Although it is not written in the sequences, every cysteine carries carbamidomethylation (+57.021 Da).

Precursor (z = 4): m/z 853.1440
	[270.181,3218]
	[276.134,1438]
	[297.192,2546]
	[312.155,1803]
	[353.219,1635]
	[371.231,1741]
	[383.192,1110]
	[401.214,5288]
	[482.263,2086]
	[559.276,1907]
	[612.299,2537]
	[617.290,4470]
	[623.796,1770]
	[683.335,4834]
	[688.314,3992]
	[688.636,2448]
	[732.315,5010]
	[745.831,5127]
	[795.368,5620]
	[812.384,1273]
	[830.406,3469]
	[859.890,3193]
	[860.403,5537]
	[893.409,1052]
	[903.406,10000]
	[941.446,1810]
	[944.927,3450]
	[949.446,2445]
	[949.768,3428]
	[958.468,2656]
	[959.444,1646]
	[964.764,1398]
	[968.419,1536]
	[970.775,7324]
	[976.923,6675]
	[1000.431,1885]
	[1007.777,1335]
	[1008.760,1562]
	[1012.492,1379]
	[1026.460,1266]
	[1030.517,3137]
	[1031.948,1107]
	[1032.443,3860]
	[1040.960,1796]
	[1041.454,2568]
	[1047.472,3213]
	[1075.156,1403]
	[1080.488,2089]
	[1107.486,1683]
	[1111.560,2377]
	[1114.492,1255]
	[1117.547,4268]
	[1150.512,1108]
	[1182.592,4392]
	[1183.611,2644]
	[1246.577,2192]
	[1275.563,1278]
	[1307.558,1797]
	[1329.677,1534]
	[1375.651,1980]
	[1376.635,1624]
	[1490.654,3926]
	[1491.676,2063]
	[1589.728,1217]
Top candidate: AVVTEPAKGEEAFQM(+15.99)SEVDEESGLKDSEPER - 0.99
Elemental formula: C142H225N37O58S | Calculated monoisotopic mass: 3408.5515 Da | Organism: Homo sapiens | Measured neutral mass: 3408.547 Da | Order taken from the database: A1-V2, P6-K8, G9-E11, G23-L24, S27-E28, P29-R31
Peak labels:
* 401.21 = y3
* 617.29 = y5
* 732.32 = y6
* 860.40 = y7
* 1030.52 = y9
* 1117.55 = y10
* 559.28 = y10^2
* 1246.58 = y11
* 623.80 = y11^2
* 1375.65 = y12
* 688.31 = y12^2
* 1490.65 = y13
* 745.83 = y13^2
* 1589.73 = y14
* 795.37 = y14^2
* 859.89 = y15^2
* 903.41 = y16^2
* 976.92 = y17^2
* 1040.96 = y18^2
* 1114.49 = y19^2
* 1307.56 = y23^2
* 970.78 = y26^3
* 1047.47 = y28^3
* 1080.49 = y29^3
* 270.18 = b3
* 371.23 = b4
* 1111.56 = b11
* 1182.59 = b12
* 1329.68 = b13
* 1275.56 = b24^2
* 893.41 = b25^3
* 1012.49 = y9-18
* 944.93 = y17-64^2
* 968.42 = y17-17^2
* 1031.95 = y18-18^2
* 1032.44 = y18-17^2
* 353.22 = b4-18
* 482.26 = b5-18
* 276.13 = internal FQ
* 297.19 = internal PAK
* 612.30 = internal PAKGEE
* 1041.45 = y18^2 13C

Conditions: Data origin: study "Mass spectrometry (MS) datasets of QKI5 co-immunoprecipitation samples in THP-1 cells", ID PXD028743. The sample analysed here came from Homo sapiens. Sample details: strain: THP-1; material: nuclear lysate; treatment: anti-QKI5 immunoprecipitation. The peptides result from digestion with trypsin. Instrument = Q Exactive; fragmentation = HCD.